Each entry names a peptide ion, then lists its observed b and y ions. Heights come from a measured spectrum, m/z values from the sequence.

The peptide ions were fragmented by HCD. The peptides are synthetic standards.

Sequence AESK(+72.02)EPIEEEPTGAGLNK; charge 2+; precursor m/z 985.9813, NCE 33
'147.113','22' y(1)
'201.087','19' b(2)
'261.156','12' y(2)
'431.261','9' y(4)
'559.320','14' y(6)
'757.420','60' y(8)
'886.463','17' y(9)
'1144.548','14' y(11)
'1354.685','100' y(13)
'1483.728','18' y(14)

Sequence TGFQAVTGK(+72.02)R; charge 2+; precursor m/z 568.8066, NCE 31
'159.076','17' b(2)
'175.119','18' y(1)
'306.145','22' b(3)
'316.690','2' y(5)^2
'352.208','1' y(6)^2
'375.235','5' y(2)
'416.238','5' y(7)^2
'432.257','33' y(3)
'434.203','11' b(4)
'481.751','1' b(9)^2
'489.772','3' y(8)^2
'505.241','15' b(5)
'518.283','1' y(9)^2
'533.304','78' y(4)
'604.309','3' b(6)
'632.373','78' y(5)
'703.410','100' y(6)
'705.357','1' b(7)
'762.378','1' b(8)
'831.468','42' y(7)
'962.494','1' b(9)
'978.537','7' y(8)
'1035.558','3' y(9)

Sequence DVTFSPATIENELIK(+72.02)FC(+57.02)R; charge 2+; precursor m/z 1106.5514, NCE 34
'175.119','34' y(1)
'215.103','85' b(2)
'316.150','100' b(3)
'463.219','17' b(4)
'550.251','23' b(5)
'819.388','3' b(8)
'1049.038','3' y(17)^2